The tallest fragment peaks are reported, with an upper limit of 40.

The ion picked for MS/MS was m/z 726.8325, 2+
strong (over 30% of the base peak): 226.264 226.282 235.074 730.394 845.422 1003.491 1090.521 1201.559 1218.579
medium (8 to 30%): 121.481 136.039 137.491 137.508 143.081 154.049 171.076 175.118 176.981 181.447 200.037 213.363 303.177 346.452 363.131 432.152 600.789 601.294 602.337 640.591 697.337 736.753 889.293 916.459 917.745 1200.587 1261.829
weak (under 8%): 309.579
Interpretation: SM[+15.9949]QSSADQWLQR
Confidence: confident, 99%
Mods: oxidation on M2
Monoisotopic mass: 1451.6463 Da
Precursor mass error: +2.8 ppm
Share of listed intensity explained: 55%
Bond coverage: 9 of 11
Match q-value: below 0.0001
Protein: Uncharacterized protein (CHLRE_11g468050v5, A0A2K3D836)
Residues: 186-197
Organism: Chlamydomonas reinhardtii
Measured neutral mass: 1451.650 Da
Stretches of unproven order: S1-M2, W9-L10
Peak assignments: [(1003.491, "y8"), (235.074, "b2"), (1090.521, "y9"), (1218.579, "y10"), (730.394, "y5"), (845.422, "y6"), (1201.559, "y10-NH3"), (916.459, "y7"), (303.177, "y2"), (175.118, "y1"), (363.131, "b3"), (171.076, "b2-CH4SO"), (602.337, "y4"), (432.152, "b4-H2O"), (601.294, "y10-H2O 2+ M+1"), (600.789, "y10-H2O 2+")]

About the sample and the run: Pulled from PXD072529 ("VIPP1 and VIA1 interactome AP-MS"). The study covers Synechocystis sp. PCC 6803 and Chlamydomonas reinhardtii. Sample details: extract: co-immunoprecipitation eluate, in-gel trypsin digest. The digestion used trypsin. Frag. method: HCD.